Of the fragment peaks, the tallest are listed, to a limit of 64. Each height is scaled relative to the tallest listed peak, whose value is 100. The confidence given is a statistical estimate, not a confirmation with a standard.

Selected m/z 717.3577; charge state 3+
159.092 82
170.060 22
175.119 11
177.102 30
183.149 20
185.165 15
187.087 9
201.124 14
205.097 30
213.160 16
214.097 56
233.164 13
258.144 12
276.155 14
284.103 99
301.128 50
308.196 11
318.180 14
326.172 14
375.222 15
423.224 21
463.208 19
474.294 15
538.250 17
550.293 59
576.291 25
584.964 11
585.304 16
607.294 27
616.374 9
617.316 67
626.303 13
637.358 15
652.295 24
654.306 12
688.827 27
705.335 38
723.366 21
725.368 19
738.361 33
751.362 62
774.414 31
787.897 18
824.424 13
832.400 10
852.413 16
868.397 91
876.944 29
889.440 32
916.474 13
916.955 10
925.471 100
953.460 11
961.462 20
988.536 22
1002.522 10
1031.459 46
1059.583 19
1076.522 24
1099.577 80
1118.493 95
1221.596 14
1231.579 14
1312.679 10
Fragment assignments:
276.155,y2
375.222,y3
474.294,y4
637.358,y5
774.414,y6
889.440,y7
1002.522,y8
1099.577,y9
550.293,y9^2
1312.679,y12
876.944,y16^2
584.964,y16^3
925.471,y17^2
617.316,y17^3
301.128,b2
258.144,y2-H2O
916.474,y17-H2O^2
916.955,y17-NH3^2
284.103,b2-NH3
705.335,b6-H2O
308.196,int PPL
326.172,int PLD
423.224,int PPLD
538.250,int PPLDD
159.092,imm. W
585.304,y16^3 M+1
Proposed sequence: WNPPLDDGGVPIDHYVVEK - 0.99
Formula: C99H144N24O30
Theoretical neutral mass: 2149.0480 Da
Backbone bonds with an ion: 11 of 18
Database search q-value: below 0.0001
Stretches of unproven order: W1-N2, P4-D7, G8-V10, E18-K19

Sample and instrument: Material from Nasonia vitripennis was analysed. Proteins were proteolysed with trypsin. The instrument was Q Exactive HF.